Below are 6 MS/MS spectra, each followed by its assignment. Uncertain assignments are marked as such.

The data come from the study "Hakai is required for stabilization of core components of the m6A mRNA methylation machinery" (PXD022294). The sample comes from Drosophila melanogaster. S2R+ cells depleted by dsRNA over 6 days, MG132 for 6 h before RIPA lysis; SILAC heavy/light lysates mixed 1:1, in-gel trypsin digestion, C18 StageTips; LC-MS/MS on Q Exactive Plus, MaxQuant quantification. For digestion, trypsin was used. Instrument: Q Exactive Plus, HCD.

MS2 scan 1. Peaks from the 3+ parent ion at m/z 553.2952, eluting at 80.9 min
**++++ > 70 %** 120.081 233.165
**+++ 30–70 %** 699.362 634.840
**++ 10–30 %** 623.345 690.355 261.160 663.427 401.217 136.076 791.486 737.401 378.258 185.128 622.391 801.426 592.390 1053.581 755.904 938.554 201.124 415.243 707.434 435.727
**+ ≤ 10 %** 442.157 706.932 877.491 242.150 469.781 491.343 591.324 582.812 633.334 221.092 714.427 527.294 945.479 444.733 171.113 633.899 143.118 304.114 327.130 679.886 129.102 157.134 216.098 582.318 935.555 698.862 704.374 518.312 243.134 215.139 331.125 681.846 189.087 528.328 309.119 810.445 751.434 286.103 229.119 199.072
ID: FLESQDFQATIGK[+8.0142]R[+10.0083]
Confidence: 0.99
Alternatives: none in contention
PTMs: a heavy SILAC label on K13 and a heavy SILAC label on R14 | Calculated mass: 1656.8590 Da | Mass error: +2.9 ppm | Bond coverage: 12 of 13 | Source protein: Widerborst, isoform H (wdb, A0A6F7R657) | Order not fixed by the main ion series: G12-K13
Assigned peaks:
185.13,y1
378.26,y3
491.34,y4
592.39,y5
663.43,y6
791.49,y7
938.55,y8
469.78,y8^2
1053.58,y9
527.29,y9^2
591.32,y10^2
634.84,y11^2
699.36,y12^2
755.90,y13^2
261.16,b2
582.32,y10-H2O^2
582.81,y10-NH3^2
690.36,y12-H2O^2
233.17,a2
143.12,internal IG-CO
171.11,internal IG
215.14,internal TI
216.10,internal SQ
243.13,internal LE
331.13,internal SQD
120.08,imm F

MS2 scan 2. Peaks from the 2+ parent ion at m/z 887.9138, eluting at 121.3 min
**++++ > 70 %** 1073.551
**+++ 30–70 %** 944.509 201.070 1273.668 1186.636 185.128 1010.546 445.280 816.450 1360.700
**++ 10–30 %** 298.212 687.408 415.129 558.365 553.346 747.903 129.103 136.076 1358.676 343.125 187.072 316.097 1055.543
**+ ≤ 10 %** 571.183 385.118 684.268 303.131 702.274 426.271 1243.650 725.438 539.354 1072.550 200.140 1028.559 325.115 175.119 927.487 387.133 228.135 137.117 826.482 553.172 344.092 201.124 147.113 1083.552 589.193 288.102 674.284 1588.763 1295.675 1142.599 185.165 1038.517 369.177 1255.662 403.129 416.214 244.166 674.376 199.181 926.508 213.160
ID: ADC[+125.0477]SSLEQEELFIR[+10.0083]
Confidence: 0.99
Alternatives: none in contention
PTMs: N-ethylmaleimide on C3 and a heavy SILAC label on R14 | Calculated mass: 1773.8119 Da | Mass error: +0.7 ppm | Bond coverage: 12 of 13 | Source protein: Widerborst, isoform H (wdb, A0A6F7R657) | Order not fixed by the main ion series: A1-D2
Assigned peaks:
185.13,y1
298.21,y2
445.28,y3
558.37,y4
687.41,y5
816.45,y6
944.51,y7
1073.55,y8
1186.64,y9
1273.67,y10
1360.70,y11
1588.76,y12
187.07,b2
415.13,b3
589.19,b5
702.27,b6
927.49,y7-NH3
1055.54,y8-H2O
1255.66,y10-H2O
571.18,b5-H2O
684.27,b6-H2O
387.13,a3
674.28,a6
201.12,internal SL
288.10,internal C[+125.0477]S-CO
316.10,internal C[+125.0477]S
344.09,internal DC[+125.0477]
385.12,internal C[+125.0477]SS-H2O
403.13,internal C[+125.0477]SS

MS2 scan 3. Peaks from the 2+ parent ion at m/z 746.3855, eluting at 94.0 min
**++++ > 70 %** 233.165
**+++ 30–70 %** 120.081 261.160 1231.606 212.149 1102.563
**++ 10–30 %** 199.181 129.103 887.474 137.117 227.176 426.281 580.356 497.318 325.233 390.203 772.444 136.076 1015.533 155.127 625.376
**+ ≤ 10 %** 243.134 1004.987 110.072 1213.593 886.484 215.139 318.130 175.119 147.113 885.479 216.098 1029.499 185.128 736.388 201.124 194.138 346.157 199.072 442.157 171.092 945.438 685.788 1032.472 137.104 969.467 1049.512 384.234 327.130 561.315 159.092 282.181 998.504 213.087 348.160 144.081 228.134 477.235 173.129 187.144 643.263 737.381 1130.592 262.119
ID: FLESQDFQATIGK[+8.0142]
Confidence: 0.99
Alternatives: none in contention
PTMs: a heavy SILAC label on K13 | Calculated mass: 1490.7497 Da | Mass error: +4.5 ppm | Bond coverage: 11 of 12 | Source protein: Widerborst, isoform H (wdb, A0A6F7R657) | Order not fixed by the main ion series: F1-L2
Assigned peaks:
155.13,y1
212.15,y2
325.23,y3
426.28,y4
497.32,y5
625.38,y6
772.44,y7
887.47,y8
1015.53,y9
1102.56,y10
1231.61,y11
261.16,b2
390.20,b3
477.24,b4
137.12,y1-H2O
194.14,y2-H2O
998.50,y9-NH3
1213.59,y11-H2O
233.17,a2
737.38,prec-H2O^2
187.14,internal TI-CO
215.14,internal TI
216.10,internal SQ
243.13,internal LE
120.08,imm F

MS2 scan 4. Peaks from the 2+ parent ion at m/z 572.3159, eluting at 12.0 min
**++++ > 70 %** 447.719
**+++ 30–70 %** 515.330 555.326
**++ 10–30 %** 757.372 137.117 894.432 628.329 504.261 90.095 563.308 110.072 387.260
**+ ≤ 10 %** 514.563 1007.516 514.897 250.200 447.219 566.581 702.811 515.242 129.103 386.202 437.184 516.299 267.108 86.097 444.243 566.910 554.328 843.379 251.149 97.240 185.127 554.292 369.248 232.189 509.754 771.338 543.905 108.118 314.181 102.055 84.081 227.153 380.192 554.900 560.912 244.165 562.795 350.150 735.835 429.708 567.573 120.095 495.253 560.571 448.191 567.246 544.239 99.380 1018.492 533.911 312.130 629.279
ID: K[+8.0142]LHELESNR[+10.0083]
Confidence: 0.99
Alternatives: none in contention
PTMs: a heavy SILAC label on K1 and a heavy SILAC label on R9 | Calculated mass: 1142.6163 Da | Mass error: +0.8 ppm | Bond coverage: 7 of 8 | Source protein: Widerborst, isoform H (wdb, A0A6F7R657) | Order not fixed by the main ion series: S7-N8
Assigned peaks:
185.13,y1
386.20,y3
515.24,y4
628.33,y5
757.37,y6
894.43,y7
447.72,y7^2
1007.52,y8
504.26,y8^2
250.20,b2
387.26,b3
516.30,b4
495.25,y8-H2O^2
232.19,b2-H2O
369.25,b3-H2O
563.31,prec-H2O^2
251.15,internal LH
267.11,internal HE
380.19,internal LHE
86.10,imm L/I
102.06,imm E
110.07,imm H

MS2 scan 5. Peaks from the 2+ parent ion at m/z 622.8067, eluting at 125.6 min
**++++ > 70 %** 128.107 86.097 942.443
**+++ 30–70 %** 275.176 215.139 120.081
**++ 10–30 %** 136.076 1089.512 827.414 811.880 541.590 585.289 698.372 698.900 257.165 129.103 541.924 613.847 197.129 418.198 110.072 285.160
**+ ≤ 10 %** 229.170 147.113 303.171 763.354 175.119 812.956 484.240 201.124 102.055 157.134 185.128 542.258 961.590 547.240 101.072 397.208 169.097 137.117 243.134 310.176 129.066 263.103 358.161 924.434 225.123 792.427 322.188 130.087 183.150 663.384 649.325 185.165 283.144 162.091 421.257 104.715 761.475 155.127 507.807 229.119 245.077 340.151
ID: [+42.0106]-LFDELTSSYK
Confidence: 0.75
Alternatives: none in contention
Assigned peaks:
147.11,y1
310.18,y2
397.21,y3
484.24,y4
585.29,y5
698.37,y6
827.41,y7
942.44,y8
1089.51,y9
303.17,b2
418.20,b3
547.24,b4
129.10,y1-H2O
130.09,y1-NH3
924.43,y8-H2O
285.16,b2-H2O
128.11,a1
275.18,a2
197.13,internal LT-H2O
215.14,internal LT
225.12,internal EL-H2O
243.13,internal EL
245.08,internal DE
263.10,internal FD
340.15,internal DEL-H2O
358.16,internal DEL
86.10,imm L/I
102.06,imm E
120.08,imm F
136.08,imm Y

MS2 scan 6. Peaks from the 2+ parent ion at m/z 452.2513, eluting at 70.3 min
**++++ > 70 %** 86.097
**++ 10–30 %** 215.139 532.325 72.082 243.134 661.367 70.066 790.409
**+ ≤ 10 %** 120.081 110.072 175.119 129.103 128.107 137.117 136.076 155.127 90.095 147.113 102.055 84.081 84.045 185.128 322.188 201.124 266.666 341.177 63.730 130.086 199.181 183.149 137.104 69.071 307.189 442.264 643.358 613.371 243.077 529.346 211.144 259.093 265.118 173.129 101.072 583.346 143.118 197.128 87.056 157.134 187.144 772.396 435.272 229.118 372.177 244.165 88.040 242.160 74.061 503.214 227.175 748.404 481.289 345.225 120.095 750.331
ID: IQ[+0.9840]EPLFR
Confidence: 0.99
Alternatives: none in contention
PTMs: deamidation on Q2 | Calculated mass: 902.4862 Da | Mass error: +2.1 ppm | Bond coverage: 6 of 6 | Source protein: Widerborst, isoform H (wdb, A0A6F7R657) | Order not fixed by the main ion series: none
Assigned peaks:
175.12,y1
322.19,y2
435.27,y3
532.33,y4
266.67,y4^2
661.37,y5
790.41,y6
243.13,b2
372.18,b3
643.36,y5-H2O
772.40,y6-H2O
215.14,a2
183.15,internal PL-CO
211.14,internal PL
259.09,internal Q[+0.9840]E
70.07,imm P
84.05,imm E-H2O
86.10,imm L/I
102.06,imm E
120.08,imm F